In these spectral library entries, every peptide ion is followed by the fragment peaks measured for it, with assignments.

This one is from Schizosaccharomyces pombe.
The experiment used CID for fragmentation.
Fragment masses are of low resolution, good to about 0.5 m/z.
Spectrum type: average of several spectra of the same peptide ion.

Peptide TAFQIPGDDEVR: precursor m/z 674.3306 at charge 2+
[276.2,4]
[389.3,2]
[397.2,3]
[430.2,1]
[448.2,4] [b4]
[514.5,1]
[515.6,1]
[516.3,2]
[518.3,2]
[526.3,4]
[530.4,2]
[533.3,4] [a5]
[543.3,8] [b5-H2O]
[544.3,10] [b5-NH3]
[561.3,32] [b5]
[562.3,2] [b5 isotope]
[578.4,2]
[579.8,2]
[588.3,9] [y10++]
[604.7,2]
[609.1,1]
[611.9,1]
[612.9,2]
[620.1,2]
[621.2,9]
[621.7,3]
[627.1,1]
[628.9,2]
[632.8,2]
[633.4,3] [y5]
[637.4,2]
[638.6,7]
[639.3,4]
[641.6,5]
[642.6,2]
[643.6,2]
[645.6,2]
[646.4,9]
[647.4,7]
[648.1,3]
[649.1,2]
[651.4,2]
[652.1,3]
[652.8,3]
[655.6,5]
[656.2,8]
[657.2,3]
[658.4,3]
[659.4,3]
[660.4,2]
[661.8,4]
[662.6,3]
[664.6,17]
[665.5,7]
[690.4,2]
[769.7,2]
[772.4,2]
[773.5,2]
[787.4,100] [y7]
[788.4,9] [y7 isotope]
[886.6,1]
[900.4,12] [y8]
[901.5,2] [y8 isotope]
[1028.4,3] [y9]
Posterior probability: 0.99

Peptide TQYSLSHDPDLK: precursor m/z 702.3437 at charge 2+
[213.1,2] [b2-NH3]
[230.2,4] [b2]
[242.3,3] [y2-H2O]
[243.3,2]
[260.2,21] [y2]
[261.3,2]
[326.2,2]
[375.2,2]
[393.2,2] [b3]
[453.4,2]
[454.5,4]
[460.4,3]
[472.3,53] [y4]
[473.4,8] [y4 isotope]
[480.1,2]
[569.6,3]
[575.4,2] [b5-H2O]
[587.6,12] [y5 or y10++]
[588.3,7]
[593.3,3] [b5]
[595.0,2]
[597.4,4]
[608.9,3]
[620.6,2]
[633.1,2]
[643.4,3]
[644.2,2]
[649.3,2]
[649.9,2]
[651.9,2]
[657.3,2]
[658.5,2]
[662.5,3]
[666.7,6]
[667.4,2]
[669.7,2]
[675.7,32]
[676.2,10]
[724.4,5] [y6]
[775.6,2]
[799.4,4] [b7-H2O]
[800.3,2]
[811.5,14] [y7]
[812.4,5] [y7 isotope]
[817.4,4] [b7]
[879.4,2]
[888.5,2]
[914.3,5] [b8-H2O]
[915.4,5] [b8-NH3]
[924.2,3]
[926.6,3]
[932.3,100] [b8]
[933.5,31]
[1011.6,13] [y9]
[1012.6,5]
[1126.4,4] [b10-H2O]
[1127.5,3]
[1128.7,2]
[1144.5,45] [b10]
[1145.4,18] [b10 isotope]
[1174.5,19] [y10]
[1175.5,8] [y10 isotope]
[1257.5,9] [b11]
[1258.5,5] [b11 isotope]
Posterior probability: 0.99